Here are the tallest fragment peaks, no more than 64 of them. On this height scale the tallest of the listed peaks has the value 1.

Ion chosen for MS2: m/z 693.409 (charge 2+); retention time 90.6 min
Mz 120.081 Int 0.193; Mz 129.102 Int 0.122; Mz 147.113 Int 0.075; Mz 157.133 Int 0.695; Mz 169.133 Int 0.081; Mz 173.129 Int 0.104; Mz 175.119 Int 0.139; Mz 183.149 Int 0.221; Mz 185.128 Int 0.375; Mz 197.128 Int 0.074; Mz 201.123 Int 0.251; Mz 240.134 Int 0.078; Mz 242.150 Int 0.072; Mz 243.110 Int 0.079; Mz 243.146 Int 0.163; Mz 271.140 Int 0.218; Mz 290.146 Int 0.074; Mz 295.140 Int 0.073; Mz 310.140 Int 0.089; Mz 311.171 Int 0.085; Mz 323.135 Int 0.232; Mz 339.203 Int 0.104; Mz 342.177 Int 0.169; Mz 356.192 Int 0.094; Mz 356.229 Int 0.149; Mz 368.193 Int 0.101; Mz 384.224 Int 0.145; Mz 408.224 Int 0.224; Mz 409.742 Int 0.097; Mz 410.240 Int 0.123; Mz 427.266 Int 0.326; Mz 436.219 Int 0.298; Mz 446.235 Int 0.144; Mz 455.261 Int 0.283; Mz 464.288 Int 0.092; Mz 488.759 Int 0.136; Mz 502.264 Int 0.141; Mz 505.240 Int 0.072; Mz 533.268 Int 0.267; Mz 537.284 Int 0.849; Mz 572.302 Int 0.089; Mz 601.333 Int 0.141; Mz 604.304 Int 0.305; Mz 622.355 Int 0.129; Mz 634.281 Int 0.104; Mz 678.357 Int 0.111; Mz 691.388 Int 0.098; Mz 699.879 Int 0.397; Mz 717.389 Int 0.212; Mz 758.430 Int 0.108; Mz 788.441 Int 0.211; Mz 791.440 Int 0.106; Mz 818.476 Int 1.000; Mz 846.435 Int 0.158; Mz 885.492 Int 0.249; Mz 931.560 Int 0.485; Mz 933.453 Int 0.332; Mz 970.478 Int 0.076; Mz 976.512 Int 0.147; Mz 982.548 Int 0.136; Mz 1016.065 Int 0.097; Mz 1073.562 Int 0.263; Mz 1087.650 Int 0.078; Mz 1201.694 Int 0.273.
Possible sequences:
  ALGGGVLPVSAFVAK - very strong
Mods: none
Calculated mass: 1384.8078 Da
Share of listed intensity explained: 41%
Cleavages seen: 9 of 14
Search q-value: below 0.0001
Ion assignments:
- Imm-F, 120.081
- y1-H2O, 129.102
- y1, 147.113
- a2, 157.133
- b2, 185.128
- y2-NH3, 201.123
- b3, 242.150
- GGGV internal, 271.140
- b5, 356.192
- y8²⁺, 409.742
- a6, 427.266
- b6, 455.261
- y4, 464.288
- PVSAF internal, 502.264
- PVSAFV internal, 601.333
- y6, 622.355
- y8, 818.476
- y9, 931.560
- y11, 1087.650
- y13, 1201.694

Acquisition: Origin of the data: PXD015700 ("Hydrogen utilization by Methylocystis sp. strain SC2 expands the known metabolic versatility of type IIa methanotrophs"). Sample species: Methylocystis hydrogenophila. Conditions of this sample: strain: SC2; material: cells. The digest was prepared with trypsin. Measured on Q Exactive.